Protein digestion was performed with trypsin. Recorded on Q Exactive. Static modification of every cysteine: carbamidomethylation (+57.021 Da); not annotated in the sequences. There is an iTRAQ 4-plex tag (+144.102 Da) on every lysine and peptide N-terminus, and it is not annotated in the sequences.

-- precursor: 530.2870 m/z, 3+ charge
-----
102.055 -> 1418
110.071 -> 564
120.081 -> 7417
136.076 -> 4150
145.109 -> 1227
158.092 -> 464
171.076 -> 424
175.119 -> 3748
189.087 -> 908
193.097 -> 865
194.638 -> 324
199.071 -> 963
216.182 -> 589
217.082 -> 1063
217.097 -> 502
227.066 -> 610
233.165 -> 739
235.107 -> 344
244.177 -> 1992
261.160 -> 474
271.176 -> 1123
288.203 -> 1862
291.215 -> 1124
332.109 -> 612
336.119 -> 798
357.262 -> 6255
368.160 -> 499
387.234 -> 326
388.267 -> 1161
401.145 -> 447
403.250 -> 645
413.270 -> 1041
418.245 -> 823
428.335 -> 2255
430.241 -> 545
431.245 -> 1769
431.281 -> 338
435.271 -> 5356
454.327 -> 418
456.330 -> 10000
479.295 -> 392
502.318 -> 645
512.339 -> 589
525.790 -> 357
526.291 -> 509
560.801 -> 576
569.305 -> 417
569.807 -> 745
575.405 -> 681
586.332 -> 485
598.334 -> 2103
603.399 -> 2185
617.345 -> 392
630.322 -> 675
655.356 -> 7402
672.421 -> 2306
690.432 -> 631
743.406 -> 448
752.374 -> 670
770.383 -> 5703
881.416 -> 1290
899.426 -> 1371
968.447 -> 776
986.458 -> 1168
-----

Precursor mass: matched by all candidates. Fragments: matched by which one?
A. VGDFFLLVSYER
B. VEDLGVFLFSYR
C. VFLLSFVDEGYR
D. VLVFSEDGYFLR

D, i.e. VLVFSEDGYFLR. The b and y ion matches total 2 for A, 2 for B, 2 for C and 13 for D.

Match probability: 99%
Fragment matches: {"b3": 456.330, "imm. F": 120.081, "y5": 655.356, "b2": 357.262, "y6": 770.383, "y3": 435.271, "imm. Y": 136.076, "y1": 175.119, "b5-H2O": 672.421, "a3": 428.335, "b4": 603.399, "y4": 598.334, "b1": 244.177, "y2": 288.203, "imm. E": 102.055, "y7": 899.426, "y7-H2O": 881.416, "whole tag": 145.109, "y8": 986.458, "y2-NH3": 271.176, "int(SE)": 217.082, "int(SE-H2O)": 199.071, "int(SE-CO)": 189.087, "y3-NH3": 418.245, "int(DGY)": 336.119, "y8-H2O": 968.447, "int(FL-CO)": 233.165, "a4": 575.405, "y6-H2O": 752.374, "b5": 690.432, "int(SED)": 332.109, "a1": 216.182, "int(FS-H2O)": 217.097, "int(GYF)": 368.160, "int(FL)": 261.160, "y1-NH3": 158.092, "int(FS)": 235.107}